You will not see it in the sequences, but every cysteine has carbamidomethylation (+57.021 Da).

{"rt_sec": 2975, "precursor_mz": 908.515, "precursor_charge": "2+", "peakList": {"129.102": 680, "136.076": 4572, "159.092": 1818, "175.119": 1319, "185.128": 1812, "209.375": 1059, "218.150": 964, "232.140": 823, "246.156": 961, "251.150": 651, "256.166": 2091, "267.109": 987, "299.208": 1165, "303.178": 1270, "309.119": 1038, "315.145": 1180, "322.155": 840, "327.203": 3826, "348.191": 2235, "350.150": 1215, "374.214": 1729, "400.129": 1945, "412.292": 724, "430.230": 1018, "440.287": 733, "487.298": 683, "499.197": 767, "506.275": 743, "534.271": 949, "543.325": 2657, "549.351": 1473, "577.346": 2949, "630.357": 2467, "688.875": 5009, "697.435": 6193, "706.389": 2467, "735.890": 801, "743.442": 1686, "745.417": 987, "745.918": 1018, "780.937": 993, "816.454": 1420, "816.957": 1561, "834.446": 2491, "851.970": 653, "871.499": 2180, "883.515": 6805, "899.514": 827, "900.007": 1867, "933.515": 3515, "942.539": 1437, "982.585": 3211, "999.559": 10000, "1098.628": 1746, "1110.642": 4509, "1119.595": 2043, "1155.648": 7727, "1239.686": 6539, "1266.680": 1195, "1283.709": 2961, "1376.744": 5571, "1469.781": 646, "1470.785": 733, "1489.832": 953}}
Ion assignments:
- y1 +R, 175.119
- y2 +G, 232.140
- y3 +A, 303.178
- y4 +A, 374.214
- y5 +L, 487.298
- y7 +PL, 697.435
- y8 +W, 883.515
- y9 +V, 982.585
- y10 +Q, 1110.642
- y11 +E, 1239.686
- y12 +H, 1376.744
- y12^2, 688.875
- y13 +L, 1489.832
- y13^2, 745.417
- y14^2 +A, 780.937
- y15^2 +A, 816.454
- y16^2 +A, 851.970
- b2 +IA, 185.128
- b3 +A, 256.166
- b4 +A, 327.203
- b5 +L, 440.287
- b6 +H, 577.346
- b7 +E, 706.389
- b8 +Q, 834.446
- b9 +V, 933.515
- b10 +W, 1119.595
- a4, 299.208
- a5, 412.292
- a6, 549.351
- parent-18^2, 899.514
- parent-17^2, 900.007
- internal LH, 251.150
- internal HE, 267.109
- imm(W), 159.092
- y13^2+i, 745.918
- y15^2+i, 816.957
Leading candidate: IAAALHEQVWPLLAAGR
Reliability: 99%
PTMs: none | Molecular formula: C84H134N24O21 | Explained intensity: 59% | Source protein: NAD(P)H-quinone oxidoreductase (H16_A1046, Q0KCT3) | Position in protein: 284-300 | Organism: Cupriavidus necator | Stretches of unproven order: P11-L12
Likely also present: LAYWQGVGAQLSPTVAR/2 at m/z 908.99, with y2 246.156, b3 348.191, b4 534.271, y5 543.325, y6 630.357, y7 743.442, y8 871.499, y9 942.539, y10 999.559, y11 1098.628, y12 1155.648, y13 1283.709, y14 1469.781

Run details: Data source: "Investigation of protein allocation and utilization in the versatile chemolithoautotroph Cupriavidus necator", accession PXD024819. Taxon: Cupriavidus necator H16. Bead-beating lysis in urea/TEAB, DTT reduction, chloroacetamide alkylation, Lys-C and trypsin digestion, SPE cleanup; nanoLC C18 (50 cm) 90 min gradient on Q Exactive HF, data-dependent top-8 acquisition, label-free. Recorded for this sample: strain: H16 (DSM 428); genome: GCA_000009285.2; material: whole cells; setting: chemostat steady state; medium: minimal medium, ammonium limitation (fructose carbon source); dilution rate: 0.20 per hour. The proteins were cleaved with trypsin. Which instrument and fragmentation? Q Exactive HF and HCD.